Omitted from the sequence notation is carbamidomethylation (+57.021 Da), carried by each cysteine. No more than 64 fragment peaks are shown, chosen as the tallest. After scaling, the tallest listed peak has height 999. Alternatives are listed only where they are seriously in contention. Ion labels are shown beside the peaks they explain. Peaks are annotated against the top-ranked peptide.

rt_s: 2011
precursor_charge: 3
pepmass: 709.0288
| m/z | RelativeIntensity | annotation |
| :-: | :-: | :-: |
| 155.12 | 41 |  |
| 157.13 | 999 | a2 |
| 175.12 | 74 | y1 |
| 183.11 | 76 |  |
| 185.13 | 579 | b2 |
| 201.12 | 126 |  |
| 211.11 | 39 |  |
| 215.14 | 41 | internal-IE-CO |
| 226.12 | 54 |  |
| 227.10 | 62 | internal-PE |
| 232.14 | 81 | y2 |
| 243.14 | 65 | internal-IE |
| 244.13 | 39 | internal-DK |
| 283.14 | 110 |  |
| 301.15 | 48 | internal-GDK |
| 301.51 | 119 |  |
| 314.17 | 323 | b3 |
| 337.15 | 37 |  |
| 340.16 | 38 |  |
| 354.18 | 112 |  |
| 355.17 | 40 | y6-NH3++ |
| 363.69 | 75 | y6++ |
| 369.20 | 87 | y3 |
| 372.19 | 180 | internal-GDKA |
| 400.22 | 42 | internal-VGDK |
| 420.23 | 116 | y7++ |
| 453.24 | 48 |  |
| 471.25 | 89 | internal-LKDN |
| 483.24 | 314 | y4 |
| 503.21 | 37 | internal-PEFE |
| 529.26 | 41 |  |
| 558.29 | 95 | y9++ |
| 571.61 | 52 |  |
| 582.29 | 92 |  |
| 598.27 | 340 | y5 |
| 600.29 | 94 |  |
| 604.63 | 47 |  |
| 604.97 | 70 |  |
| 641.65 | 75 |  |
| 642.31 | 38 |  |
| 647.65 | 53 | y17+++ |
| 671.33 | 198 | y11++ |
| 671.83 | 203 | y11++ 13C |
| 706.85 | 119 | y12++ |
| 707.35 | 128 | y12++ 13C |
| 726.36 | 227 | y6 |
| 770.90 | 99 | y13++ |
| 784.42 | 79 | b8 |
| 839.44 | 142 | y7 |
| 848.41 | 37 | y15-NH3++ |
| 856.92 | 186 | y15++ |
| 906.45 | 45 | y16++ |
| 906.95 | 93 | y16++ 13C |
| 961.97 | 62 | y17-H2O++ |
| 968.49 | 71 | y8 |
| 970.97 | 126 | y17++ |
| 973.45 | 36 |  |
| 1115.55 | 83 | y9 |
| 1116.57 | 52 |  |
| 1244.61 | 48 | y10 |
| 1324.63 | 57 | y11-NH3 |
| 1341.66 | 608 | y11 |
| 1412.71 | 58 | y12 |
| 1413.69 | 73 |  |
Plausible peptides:
* AIEVGDKAPEFELKDNHGR: high
Mods: none; Calculated monoisotopic mass: 2124.0600 Da; Explained intensity: 81%; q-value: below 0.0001; Source protein: Peroxiredoxin (OGH68_10705, A0ABY6I4K8); Protein positions: 2-20; Measured neutral mass: 2124.065 Da; Order not fixed by the main ion series: A1-I2, G5-D6

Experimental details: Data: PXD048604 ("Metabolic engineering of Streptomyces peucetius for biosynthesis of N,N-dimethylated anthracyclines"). Organism of origin: Streptomyces peucetius subsp. caesius. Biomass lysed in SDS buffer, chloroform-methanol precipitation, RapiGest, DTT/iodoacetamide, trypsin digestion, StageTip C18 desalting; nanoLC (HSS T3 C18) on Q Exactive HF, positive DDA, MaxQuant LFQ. Proteolytic enzyme: trypsin. Precursors were fragmented using HCD; instrument: Q Exactive HF.